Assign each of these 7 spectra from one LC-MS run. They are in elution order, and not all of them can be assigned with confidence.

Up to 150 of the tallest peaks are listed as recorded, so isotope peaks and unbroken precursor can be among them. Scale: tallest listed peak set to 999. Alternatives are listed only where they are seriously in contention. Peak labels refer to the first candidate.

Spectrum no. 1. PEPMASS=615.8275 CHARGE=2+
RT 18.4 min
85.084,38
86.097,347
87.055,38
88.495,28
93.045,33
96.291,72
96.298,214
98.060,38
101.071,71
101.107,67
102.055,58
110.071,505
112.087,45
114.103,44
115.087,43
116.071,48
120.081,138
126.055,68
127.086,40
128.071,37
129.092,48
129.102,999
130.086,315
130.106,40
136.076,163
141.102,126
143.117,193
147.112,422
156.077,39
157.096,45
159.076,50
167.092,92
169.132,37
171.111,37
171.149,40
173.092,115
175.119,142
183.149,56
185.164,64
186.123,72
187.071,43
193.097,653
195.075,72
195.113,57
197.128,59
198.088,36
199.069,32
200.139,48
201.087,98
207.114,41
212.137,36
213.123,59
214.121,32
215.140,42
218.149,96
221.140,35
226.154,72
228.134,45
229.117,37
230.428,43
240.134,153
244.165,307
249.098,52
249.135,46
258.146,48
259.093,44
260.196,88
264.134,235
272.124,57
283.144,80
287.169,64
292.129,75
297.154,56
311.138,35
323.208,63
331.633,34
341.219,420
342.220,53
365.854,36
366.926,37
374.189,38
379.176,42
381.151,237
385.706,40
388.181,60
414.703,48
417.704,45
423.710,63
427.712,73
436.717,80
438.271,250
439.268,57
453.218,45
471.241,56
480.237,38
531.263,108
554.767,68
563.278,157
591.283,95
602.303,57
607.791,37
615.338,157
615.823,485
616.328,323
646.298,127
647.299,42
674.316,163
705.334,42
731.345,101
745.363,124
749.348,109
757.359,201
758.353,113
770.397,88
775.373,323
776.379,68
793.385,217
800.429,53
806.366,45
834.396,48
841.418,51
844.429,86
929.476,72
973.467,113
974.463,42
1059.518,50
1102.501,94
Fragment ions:
* 147.112 = y1
* 244.165 = y2
* 341.219 = y3
* 438.271 = y4
* 187.071 = b2
* 381.151 = b3
* 591.283 = b5
* 793.385 = b7
* 129.102 = y1-H2O
* 130.086 = y1-NH3
* 226.154 = y2-H2O
* 323.208 = y3-H2O
* 775.373 = b7-H2O
* 436.717 = b8-H2O++
* 159.076 = a2
* 615.823 = parent++
* 86.097 = immonium L/I
* 101.107 = immonium K
* 110.071 = immonium H
* 130.106 = y1-H2O M+1
* 342.220 = y3 M+1
* 616.328 = parent++ M+1
* 776.379 = b7-H2O M+1
Possible sequences:
1) ADH(cam)PLTTPPPK (confidence 0.50)
2) (cam)-ADHPLTTPPPK (confidence 0.25)
The doubt is over which residue is modified.

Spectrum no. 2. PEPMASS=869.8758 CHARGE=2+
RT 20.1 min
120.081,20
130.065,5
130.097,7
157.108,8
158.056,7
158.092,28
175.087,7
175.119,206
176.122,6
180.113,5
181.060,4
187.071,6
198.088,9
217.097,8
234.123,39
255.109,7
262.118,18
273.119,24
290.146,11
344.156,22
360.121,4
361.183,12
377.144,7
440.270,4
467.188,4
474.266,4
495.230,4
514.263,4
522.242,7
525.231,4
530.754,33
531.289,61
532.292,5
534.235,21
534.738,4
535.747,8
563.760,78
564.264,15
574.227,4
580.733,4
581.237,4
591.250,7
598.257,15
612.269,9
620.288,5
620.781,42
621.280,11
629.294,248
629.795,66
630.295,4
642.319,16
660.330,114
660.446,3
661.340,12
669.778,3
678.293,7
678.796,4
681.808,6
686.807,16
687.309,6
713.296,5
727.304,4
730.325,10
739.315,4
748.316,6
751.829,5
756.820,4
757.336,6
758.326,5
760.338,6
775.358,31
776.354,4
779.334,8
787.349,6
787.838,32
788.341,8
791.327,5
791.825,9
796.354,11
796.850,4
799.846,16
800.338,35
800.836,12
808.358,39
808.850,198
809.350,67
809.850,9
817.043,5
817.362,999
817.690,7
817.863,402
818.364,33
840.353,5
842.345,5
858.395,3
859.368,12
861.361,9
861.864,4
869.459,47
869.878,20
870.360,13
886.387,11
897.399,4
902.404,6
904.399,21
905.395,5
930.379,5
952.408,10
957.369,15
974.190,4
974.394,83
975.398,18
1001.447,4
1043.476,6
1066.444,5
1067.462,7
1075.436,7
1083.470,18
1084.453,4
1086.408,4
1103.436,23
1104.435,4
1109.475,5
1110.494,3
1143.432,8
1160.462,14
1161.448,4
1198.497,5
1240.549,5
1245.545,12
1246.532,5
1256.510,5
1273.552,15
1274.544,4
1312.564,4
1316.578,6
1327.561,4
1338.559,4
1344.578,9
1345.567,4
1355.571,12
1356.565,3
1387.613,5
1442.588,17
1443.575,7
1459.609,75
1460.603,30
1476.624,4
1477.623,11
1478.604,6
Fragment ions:
* 175.119 = y1
* 290.146 = y2
* 361.183 = y3
* 474.266 = y4
* 531.289 = y5
* 660.330 = y6
* 775.358 = y7
* 904.399 = y8
* 530.754 = y9++
* 157.108 = y1-H2O
* 158.092 = y1-NH3
* 273.119 = y2-NH3
* 344.156 = y3-NH3
* 514.263 = y5-NH3
* 642.319 = y6-H2O
* 758.326 = y7-NH3
* 886.387 = y8-H2O
* 1043.476 = y9-NH3
* 522.242 = y9-NH3++
* 861.361 = parent-NH3++
* 869.878 = parent++
* 377.144 = int(FDN)
* 120.081 = immonium F
* 176.122 = y1 M+1
* 532.292 = y5 M+1
* 861.864 = parent-NH3++ M+1
* 905.395 = y8 M+1
Possible sequences:
1) (cam)-NFDNMREDEGLADR (confidence 0.40)
2) NFDNM(cam)REDEGLADR (confidence 0.20)
3) NFD(cam)NMREDEGLADR (confidence 0.15)
The doubt is over which residue is modified.

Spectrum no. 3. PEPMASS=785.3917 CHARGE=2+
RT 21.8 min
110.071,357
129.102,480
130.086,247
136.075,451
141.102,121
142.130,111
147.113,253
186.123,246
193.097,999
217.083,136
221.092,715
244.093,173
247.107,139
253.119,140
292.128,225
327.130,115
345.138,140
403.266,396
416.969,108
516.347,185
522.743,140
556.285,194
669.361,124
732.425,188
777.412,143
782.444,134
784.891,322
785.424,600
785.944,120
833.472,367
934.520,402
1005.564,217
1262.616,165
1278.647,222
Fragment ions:
* 147.113 = y1
* 403.266 = y3
* 516.347 = y4
* 732.425 = y6
* 833.472 = y7
* 934.520 = y8
* 1005.564 = y9
* 1278.647 = y12
* 221.092 = b2
* 292.128 = b3
* 129.102 = y1-H2O
* 130.086 = y1-NH3
* 193.097 = a2
* 217.083 = int(DT)
* 244.093 = int(AGD)
* 345.138 = int(AGDT)
* 136.075 = immonium Y
Possible sequences:
1) GYAGDTATTSEIK(cam)AK (confidence 0.70)

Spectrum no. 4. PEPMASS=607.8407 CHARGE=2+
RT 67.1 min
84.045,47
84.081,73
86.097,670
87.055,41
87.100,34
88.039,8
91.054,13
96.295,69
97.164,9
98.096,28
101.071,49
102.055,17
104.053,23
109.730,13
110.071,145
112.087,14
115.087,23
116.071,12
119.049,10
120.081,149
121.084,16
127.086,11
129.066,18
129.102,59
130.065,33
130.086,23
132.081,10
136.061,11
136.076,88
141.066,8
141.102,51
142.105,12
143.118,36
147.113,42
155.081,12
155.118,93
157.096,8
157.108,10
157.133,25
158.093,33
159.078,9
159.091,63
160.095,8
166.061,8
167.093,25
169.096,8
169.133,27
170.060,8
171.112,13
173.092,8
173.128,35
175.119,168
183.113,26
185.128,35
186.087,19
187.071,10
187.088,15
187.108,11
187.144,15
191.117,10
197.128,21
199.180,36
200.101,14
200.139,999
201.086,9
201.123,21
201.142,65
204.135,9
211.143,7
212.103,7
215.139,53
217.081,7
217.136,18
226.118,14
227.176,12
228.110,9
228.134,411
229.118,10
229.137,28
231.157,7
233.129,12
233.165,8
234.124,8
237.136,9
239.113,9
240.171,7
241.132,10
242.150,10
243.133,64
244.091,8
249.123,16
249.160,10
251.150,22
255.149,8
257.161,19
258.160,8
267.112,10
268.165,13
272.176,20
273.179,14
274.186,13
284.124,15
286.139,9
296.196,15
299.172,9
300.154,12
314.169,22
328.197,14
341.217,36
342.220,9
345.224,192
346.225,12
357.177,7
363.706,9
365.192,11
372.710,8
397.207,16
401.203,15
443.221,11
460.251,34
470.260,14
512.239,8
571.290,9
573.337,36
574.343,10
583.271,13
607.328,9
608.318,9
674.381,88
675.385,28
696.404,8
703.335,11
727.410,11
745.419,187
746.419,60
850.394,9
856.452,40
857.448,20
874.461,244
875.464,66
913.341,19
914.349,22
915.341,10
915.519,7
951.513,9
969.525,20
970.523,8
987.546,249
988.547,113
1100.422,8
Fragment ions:
* 175.119 = y1
* 274.186 = y2
* 345.224 = y3
* 460.251 = y4
* 573.337 = y5
* 674.381 = y6
* 745.419 = y7
* 874.461 = y8
* 987.546 = y9
* 228.134 = b2
* 341.217 = b3
* 470.260 = b4
* 157.108 = y1-H2O
* 158.093 = y1-NH3
* 257.161 = y2-NH3
* 328.197 = y3-NH3
* 443.221 = y4-NH3
* 727.410 = y7-H2O
* 856.452 = y8-H2O
* 969.525 = y9-H2O
* 87.055 = a1
* 200.139 = a2
* 143.118 = int(AV-CO)
* 155.081 = int(AT-H2O)
* 159.078 = int(DA-CO)
* 171.112 = int(AV)
* 173.092 = int(AT)
* 187.071 = int(DA)
* 187.144 = int(TL-CO)
* 197.128 = int(TL-H2O)
* 199.180 = int(LI-CO)
* 201.086 = int(EA)
* 201.123 = int(LD-CO)
* 215.139 = int(TL)
* 227.176 = int(LI)
* 229.118 = int(LD)
* 243.133 = int(IE)
* 286.139 = int(DAV)
* 300.154 = int(LDA)
* 314.169 = int(IEA)
* 401.203 = int(ATLD)
* 84.045 = immonium E-H2O
* 86.097 = immonium L/I
* 88.039 = immonium D
* 102.055 = immonium E
* 112.087 = immonium R-NH3
* 87.100 = immonium L/I M+1
* 201.142 = a2 M+1
* 229.137 = b2 M+1
* 342.220 = b3 M+1
* 346.225 = y3 M+1
* 574.343 = y5 M+1
* 675.385 = y6 M+1
* 746.419 = y7 M+1
* 857.448 = y8-H2O M+1
* 875.464 = y8 M+1
* 970.523 = y9-H2O M+1
* 988.547 = y9 M+1
Possible sequences:
1) (cam)-GLIEATLDAVR (confidence 0.70)

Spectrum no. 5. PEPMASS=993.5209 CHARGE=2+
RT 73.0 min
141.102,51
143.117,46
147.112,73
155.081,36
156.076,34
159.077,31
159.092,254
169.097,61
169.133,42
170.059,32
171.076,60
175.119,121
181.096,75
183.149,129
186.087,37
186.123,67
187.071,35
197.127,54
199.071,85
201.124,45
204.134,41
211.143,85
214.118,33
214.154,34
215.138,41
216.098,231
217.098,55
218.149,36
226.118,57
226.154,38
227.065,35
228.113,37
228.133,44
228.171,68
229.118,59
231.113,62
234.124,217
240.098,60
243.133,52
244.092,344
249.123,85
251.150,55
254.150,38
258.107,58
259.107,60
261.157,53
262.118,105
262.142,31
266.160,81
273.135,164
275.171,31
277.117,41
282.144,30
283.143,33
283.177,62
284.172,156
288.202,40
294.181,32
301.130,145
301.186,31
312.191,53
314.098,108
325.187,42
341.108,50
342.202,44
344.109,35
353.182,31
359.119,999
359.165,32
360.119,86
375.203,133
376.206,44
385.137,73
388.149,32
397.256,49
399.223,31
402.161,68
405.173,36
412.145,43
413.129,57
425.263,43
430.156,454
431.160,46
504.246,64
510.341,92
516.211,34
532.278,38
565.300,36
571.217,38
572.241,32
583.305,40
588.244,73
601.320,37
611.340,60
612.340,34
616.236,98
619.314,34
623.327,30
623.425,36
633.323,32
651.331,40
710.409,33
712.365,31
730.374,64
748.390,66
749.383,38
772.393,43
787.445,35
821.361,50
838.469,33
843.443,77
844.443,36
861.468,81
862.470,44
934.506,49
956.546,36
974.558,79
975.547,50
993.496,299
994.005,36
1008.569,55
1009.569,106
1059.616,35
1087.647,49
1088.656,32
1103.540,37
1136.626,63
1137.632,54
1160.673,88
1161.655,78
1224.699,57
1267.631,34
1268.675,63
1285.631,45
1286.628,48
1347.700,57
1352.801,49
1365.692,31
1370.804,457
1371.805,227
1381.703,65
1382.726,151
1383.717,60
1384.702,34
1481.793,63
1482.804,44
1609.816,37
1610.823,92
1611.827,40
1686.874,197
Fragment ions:
* 147.112 = y1
* 284.172 = y2
* 397.256 = y3
* 510.341 = y4
* 623.425 = y5
* 1059.616 = y9
* 1160.673 = y10
* 1370.804 = y12
* 244.092 = b2
* 359.119 = b3
* 430.156 = b4
* 616.236 = b5
* 266.160 = y2-H2O
* 1352.801 = y12-H2O
* 341.108 = b3-H2O
* 412.145 = b4-H2O
* 216.098 = a2
* 402.161 = a4
* 588.244 = a5
* 294.181 = int(PIT-H2O)
* 312.191 = int(PIT)
* 399.223 = int(PITS)
* 601.320 = int(PITSTT)
* 159.092 = immonium W
* 360.119 = b3 M+1
* 431.160 = b4 M+1
* 1371.805 = y12 M+1
Possible sequences:
1) (cam)-GEDAWPITSTTFILIHK (confidence 0.65)

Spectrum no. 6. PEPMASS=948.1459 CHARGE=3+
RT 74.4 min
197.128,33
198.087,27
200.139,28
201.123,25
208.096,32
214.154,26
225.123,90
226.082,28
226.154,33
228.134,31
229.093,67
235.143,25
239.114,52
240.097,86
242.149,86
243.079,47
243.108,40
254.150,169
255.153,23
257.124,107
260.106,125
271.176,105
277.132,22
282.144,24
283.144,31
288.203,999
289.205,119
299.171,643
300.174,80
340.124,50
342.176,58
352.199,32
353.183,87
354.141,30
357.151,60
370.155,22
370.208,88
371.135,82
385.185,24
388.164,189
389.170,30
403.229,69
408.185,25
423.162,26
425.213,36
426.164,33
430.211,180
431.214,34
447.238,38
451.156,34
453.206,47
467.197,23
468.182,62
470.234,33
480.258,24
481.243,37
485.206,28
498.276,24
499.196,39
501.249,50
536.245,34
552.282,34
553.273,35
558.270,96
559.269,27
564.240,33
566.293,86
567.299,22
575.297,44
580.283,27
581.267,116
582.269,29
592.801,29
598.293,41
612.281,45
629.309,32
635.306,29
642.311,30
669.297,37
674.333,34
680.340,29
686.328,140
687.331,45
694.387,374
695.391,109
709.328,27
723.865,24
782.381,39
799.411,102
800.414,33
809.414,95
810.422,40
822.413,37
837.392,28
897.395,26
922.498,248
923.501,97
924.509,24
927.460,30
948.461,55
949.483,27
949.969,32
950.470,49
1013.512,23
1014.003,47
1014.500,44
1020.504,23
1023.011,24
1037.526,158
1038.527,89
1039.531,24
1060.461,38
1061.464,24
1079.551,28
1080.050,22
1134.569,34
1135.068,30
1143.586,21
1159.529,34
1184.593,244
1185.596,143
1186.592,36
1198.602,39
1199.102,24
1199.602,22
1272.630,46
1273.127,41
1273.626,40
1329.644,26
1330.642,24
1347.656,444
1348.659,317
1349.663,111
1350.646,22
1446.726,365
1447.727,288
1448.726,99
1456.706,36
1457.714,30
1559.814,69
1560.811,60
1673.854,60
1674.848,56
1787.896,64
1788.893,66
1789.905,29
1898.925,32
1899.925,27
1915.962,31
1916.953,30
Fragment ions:
* 288.203 = y2
* 403.229 = y3
* 566.293 = y4
* 694.387 = y5
* 809.414 = y6
* 922.498 = y7
* 1037.526 = y8
* 1184.593 = y9
* 592.801 = y9++
* 1347.656 = y10
* 674.333 = y10++
* 1446.726 = y11
* 723.865 = y11++
* 1559.814 = y12
* 1673.854 = y13
* 1787.896 = y14
* 1915.962 = y15
* 1272.630 = y20++
* 299.171 = b2
* 430.211 = b3
* 558.270 = b4
* 686.328 = b5
* 799.411 = b6
* 1020.504 = y8-NH3
* 1329.644 = y10-H2O
* 1898.925 = y15-NH3
* 949.969 = y15-NH3++
* 1013.512 = y16-H2O++
* 1014.003 = y16-NH3++
* 1134.569 = y18-NH3++
* 1198.602 = y19-NH3++
* 282.144 = b2-NH3
* 669.297 = b5-NH3
* 782.381 = b6-NH3
* 271.176 = a2
* 200.139 = int(NI-CO)
* 214.154 = int(QL-CO)
* 228.134 = int(NI)
* 229.093 = int(NN)
* 242.149 = int(QL)
* 243.108 = int(QN)
* 257.124 = int(QQ)
* 260.106 = int(QM)
* 342.176 = int(NNI)
* 357.151 = int(QNN)
* 370.208 = int(QQL)
* 388.164 = int(QMQ)
* 426.164 = int(YFD)
* 470.234 = int(QNNI)
* 485.206 = int(QQNN)
* 501.249 = int(MQQL)
* 289.205 = y2 M+1
* 300.174 = b2 M+1
* 389.170 = int(QMQ) M+1
* 431.214 = b3 M+1
* 559.269 = b4 M+1
* 567.299 = y4 M+1
* 687.331 = b5 M+1
* 695.391 = y5 M+1
* 800.414 = b6 M+1
* 810.422 = y6 M+1
* 923.501 = y7 M+1
* 924.509 = y7 M+2
* 950.470 = y15-NH3++ M+1
* 1014.500 = y16-NH3++ M+1
* 1038.527 = y8 M+1
* 1039.531 = y8 M+2
* 1135.068 = y18-NH3++ M+1
* 1185.596 = y9 M+1
* 1186.592 = y9 M+2
* 1199.102 = y19-NH3++ M+1
* 1199.602 = y19-NH3++ M+2
* 1273.127 = y20++ M+1
* 1273.626 = y20++ M+2
* 1330.642 = y10-H2O M+1
* 1348.659 = y10 M+1
* 1349.663 = y10 M+2
* 1447.727 = y11 M+1
* 1448.726 = y11 M+2
* 1560.811 = y12 M+1
* 1674.848 = y13 M+1
* 1788.893 = y14 M+1
* 1789.905 = y14 M+2
* 1899.925 = y15-NH3 M+1
* 1916.953 = y15 M+1
Possible sequences:
1) (cam)-LQMQQLQQNNIVYFDLDKYDIR (confidence 0.70)

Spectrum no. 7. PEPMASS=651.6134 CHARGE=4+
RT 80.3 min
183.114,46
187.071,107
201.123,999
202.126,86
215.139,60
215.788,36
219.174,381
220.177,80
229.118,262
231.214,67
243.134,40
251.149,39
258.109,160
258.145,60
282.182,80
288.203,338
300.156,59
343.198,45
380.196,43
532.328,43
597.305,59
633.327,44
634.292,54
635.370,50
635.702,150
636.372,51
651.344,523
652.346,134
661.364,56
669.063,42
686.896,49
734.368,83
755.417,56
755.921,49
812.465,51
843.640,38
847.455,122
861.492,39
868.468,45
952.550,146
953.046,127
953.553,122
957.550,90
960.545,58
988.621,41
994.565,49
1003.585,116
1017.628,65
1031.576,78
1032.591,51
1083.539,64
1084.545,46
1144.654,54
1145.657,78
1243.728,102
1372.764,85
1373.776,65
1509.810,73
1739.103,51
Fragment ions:
* 288.203 = y2
* 597.305 = y4
* 734.368 = y5
* 847.455 = y6
* 960.545 = y7
* 1031.576 = y8
* 1144.654 = y9
* 1243.728 = y10
* 1372.764 = y11
* 686.896 = y11++
* 1509.810 = y12
* 755.417 = y12++
* 952.550 = y16++
* 635.370 = y16+++
* 229.118 = b2
* 300.156 = b3
* 994.565 = y17-NH3++
* 201.123 = a2
* 187.071 = int(AD)
* 215.139 = int(IT)
* 251.149 = int(LH)
* 258.109 = int(ADA)
* 282.182 = int(PAL)
* 532.328 = int(PALLH)
* 661.364 = int(PALLHE)
* 202.126 = a2 M+1
* 755.921 = y12++ M+1
* 953.046 = y16++ M+1
* 953.553 = y16++ M+2
* 1373.776 = y11 M+1
Possible sequences:
1) DIADAITPALLHEVIAILHH(cam)DLR (confidence 0.60)
2) DIADAITPALLHEVIAILHHD(cam)LR (confidence 0.10)
The doubt is over which residue is modified.

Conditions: The biological material was derived from Escherichia coli. Enzymatic digestion was performed using trypsin. The fragmentation method was HCD, and the measurements were made on Q Exactive.